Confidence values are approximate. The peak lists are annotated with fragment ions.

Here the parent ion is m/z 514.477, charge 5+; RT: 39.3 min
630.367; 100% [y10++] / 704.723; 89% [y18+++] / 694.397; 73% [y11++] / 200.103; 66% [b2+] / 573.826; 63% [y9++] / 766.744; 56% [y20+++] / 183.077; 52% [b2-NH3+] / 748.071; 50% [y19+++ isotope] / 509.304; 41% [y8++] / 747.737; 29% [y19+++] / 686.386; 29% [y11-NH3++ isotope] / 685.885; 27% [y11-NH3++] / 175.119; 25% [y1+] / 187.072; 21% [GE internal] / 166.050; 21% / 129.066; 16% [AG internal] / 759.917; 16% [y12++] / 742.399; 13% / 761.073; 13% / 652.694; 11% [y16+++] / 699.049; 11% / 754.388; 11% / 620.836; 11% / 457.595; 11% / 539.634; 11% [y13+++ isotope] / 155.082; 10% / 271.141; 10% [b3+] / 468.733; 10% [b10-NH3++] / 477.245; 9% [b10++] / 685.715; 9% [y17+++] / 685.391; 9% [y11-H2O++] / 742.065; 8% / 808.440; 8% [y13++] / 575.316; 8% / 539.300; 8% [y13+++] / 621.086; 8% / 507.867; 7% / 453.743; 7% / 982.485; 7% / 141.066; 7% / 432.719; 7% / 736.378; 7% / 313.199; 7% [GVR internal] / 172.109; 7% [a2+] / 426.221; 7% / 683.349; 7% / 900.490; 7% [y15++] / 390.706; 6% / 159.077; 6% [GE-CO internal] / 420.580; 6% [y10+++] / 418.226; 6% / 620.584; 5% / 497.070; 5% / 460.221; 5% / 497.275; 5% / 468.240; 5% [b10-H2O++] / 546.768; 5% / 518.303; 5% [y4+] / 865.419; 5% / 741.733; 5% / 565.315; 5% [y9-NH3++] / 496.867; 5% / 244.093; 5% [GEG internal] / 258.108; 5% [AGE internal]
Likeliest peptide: AQAGEGVRPSPMQLELRMVQSKR, confident
Chemical formula: C107H186N36O33S2
Calculated mass: 2567.3424 Da
Source protein: Pyridoxal kinase (PDXK, O00764)
Residues: 276-298
Protein's organism: Homo sapiens
Stretches of unproven order: A1-Q2, P9-S10, L16-V19, Q20-K22

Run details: Sampled organism(s): Homo sapiens. The enzyme used for digestion was trypsin. The fragments were produced by HCD.